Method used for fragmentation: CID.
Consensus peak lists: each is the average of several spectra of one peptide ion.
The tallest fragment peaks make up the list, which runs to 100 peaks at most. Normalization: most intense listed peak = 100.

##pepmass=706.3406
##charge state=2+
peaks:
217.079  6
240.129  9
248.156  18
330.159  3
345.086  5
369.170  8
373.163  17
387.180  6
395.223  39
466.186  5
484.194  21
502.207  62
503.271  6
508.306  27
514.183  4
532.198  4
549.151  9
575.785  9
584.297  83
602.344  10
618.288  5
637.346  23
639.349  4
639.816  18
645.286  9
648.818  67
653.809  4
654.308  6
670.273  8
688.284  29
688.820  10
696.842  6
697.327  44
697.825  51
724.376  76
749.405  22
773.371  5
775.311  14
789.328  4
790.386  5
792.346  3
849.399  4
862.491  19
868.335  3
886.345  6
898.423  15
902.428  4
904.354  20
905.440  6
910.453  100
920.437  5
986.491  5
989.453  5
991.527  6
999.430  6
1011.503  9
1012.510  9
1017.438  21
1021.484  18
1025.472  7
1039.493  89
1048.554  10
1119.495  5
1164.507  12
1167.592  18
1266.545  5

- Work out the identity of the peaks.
  248.156	y2 +TK
395.223	y3 +F
508.306	y4 +L
637.346	y5 +E
724.376	y6 +S
910.453	y7 +W
1039.493	y8 +E
1167.592	y9 +K
584.297	y9(2+)
648.818	y10(2+) +E
373.163	b3 +DEK
502.207	b4 +E
688.284	b5 +W
775.311	b6 +S
904.354	b7 +E
1017.438	b8 +L
1164.507	b9 +F
1021.484	y8-H2O
575.785	y9-NH3(2+)
639.816	y10-H2O(2+)
484.194	b4-H2O
670.273	b5-H2O
886.345	b7-H2O
999.430	b8-H2O
217.079	a2
989.453	a8
697.327	precursor-H2O(2+)
330.159	int. SEL
369.170	int. EKE-H2O
387.180	int. EKE
532.198	int. EWSE
697.825	precursor-H2O(2+) iso1

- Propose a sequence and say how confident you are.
  1. DEKEWSELFTK | near certain

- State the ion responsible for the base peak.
  The identity of the m/z 910.453 peak is y7: the last 7 residues (WSELFTK), charge 1+.